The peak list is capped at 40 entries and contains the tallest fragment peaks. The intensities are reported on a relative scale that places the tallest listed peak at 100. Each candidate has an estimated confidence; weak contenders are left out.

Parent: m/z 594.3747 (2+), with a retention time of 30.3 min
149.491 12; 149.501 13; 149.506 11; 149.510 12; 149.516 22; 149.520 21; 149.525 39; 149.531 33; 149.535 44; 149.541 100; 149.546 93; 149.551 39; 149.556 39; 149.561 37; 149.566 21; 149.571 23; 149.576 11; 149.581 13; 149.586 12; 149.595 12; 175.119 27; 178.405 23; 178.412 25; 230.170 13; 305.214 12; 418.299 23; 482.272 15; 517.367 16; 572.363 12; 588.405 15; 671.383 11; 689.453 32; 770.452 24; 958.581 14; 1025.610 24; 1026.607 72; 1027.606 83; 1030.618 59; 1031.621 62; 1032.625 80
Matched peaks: 175.119: y1 +R, 671.383: y6, 770.452: y7 +V, 418.299: b1 +(+304.21)-L, 517.367: b2 +V, 588.405: b3 +A, 689.453: b4 +T, 482.272: y4-17, 305.214: cleaved tag
Assignment: (+304.21)-LVATPLNR, likely, 80%
Observed mass: 1186.735 Da

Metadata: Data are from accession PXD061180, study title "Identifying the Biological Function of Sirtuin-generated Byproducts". Organism of origin: Homo sapiens. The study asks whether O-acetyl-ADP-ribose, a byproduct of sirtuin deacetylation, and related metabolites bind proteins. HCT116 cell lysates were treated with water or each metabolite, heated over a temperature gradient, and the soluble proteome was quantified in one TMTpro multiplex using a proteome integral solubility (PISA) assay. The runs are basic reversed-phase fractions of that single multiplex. The sample: strain: HCT116; material: cell lysate; extract: soluble fraction after 48-58 °C heat gradient; multiplexed treatments: water control, O-acetyl-ADP-ribose, ADP-ribose, nicotinamide, NAD, AMP (1 mM each). Digestion enzyme: trypsin. Fragment spectra were generated by HCD and measured on Orbitrap Fusion Lumos.